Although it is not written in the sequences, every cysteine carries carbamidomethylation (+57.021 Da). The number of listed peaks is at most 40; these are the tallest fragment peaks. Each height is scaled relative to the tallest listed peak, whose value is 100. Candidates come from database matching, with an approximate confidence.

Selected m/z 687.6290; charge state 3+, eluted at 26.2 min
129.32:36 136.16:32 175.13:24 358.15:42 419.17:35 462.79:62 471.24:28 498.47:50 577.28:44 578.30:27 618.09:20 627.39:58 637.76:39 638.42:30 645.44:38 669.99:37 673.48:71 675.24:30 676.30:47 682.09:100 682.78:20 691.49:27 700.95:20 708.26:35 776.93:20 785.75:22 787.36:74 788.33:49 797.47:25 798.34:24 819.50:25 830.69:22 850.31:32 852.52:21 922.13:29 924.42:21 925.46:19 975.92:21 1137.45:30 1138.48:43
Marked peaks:
y1 +R: 175.13
y5: 627.39
y6 +C: 787.36
y7 +H: 924.42
y7++: 462.79
y8++ +A: 498.47
y14++: 852.52
b3 +(carb)-ASR: 358.15
b6 +GEE: 673.48
b10: 1137.45
b11++ +H: 637.76
imm Y: 136.16
First choice: (carb)-ASRGEETYEAHCTSTYR
Est. probability: 35%
Alternative assignments: nothing close
Neutral mass: 2059.865 Da

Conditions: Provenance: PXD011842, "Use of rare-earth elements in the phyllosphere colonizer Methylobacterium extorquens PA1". Derived from Methylorubrum extorquens PA1. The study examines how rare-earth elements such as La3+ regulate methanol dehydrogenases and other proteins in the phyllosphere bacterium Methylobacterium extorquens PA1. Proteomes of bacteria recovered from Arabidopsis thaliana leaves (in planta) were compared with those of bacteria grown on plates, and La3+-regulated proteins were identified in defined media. The sample: strain: PA1; material: bacterial cells; setting: in planta (Arabidopsis thaliana phyllosphere). Digestion was done with trypsin. Mass spectrometer: Orbitrap Fusion. Fragmentation method: HCD. Fragments were measured at unit resolution, so match them within 0.5 m/z.